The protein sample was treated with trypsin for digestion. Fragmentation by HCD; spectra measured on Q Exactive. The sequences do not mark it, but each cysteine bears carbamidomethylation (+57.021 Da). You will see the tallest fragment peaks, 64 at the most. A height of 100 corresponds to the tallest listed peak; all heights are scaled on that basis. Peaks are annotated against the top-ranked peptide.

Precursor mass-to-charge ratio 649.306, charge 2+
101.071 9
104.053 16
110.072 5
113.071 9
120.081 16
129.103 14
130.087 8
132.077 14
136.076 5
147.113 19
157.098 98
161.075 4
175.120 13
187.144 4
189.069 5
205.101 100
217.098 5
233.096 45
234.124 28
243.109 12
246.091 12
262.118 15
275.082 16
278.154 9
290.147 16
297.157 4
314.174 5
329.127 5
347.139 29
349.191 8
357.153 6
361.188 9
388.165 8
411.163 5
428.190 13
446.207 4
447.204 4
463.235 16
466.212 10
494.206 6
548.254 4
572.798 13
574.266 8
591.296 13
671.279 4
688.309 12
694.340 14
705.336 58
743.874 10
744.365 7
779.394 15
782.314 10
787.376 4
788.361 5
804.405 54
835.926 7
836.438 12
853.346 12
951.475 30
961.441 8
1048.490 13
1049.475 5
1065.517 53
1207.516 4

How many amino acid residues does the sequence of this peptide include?
11 amino acid residues.

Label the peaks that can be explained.
147.11 -> y1 +K | 278.15 -> y2 +M | 349.19 -> y3 +A | 463.24 -> y4 +N | 591.30 -> y5 +Q | 705.34 -> y6 +N | 804.41 -> y7 +V | 951.48 -> y8 +F | 1065.52 -> y9 +N | 233.10 -> b2 +TM | 347.14 -> b3 +N | 494.21 -> b4 +F | 129.10 -> y1-H2O | 130.09 -> y1-NH3 | 446.21 -> y4-NH3 | 574.27 -> y5-NH3 | 688.31 -> y6-NH3 | 787.38 -> y7-NH3 | 1048.49 -> y9-NH3 | 329.13 -> b3-H2O | 205.10 -> a2 | 466.21 -> a4 | 234.12 -> internal-NF-CO | 243.11 -> internal-NQ | 246.09 -> internal-MN | 262.12 -> internal-NF | 357.15 -> internal-NQN | 361.19 -> internal-NFV | 428.19 -> internal-NQNA | 101.07 -> Q immonium | 104.05 -> M immonium | 120.08 -> F immonium

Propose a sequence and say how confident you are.
TMNFVNQNAMK
Match confidence: near certain, 99%

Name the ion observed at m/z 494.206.
You are looking at b4 at m/z 494.206, which corresponds to the first 4 residues (TMNF), charge 1+.

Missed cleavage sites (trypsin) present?
None.

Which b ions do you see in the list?
b2, b3 and b4.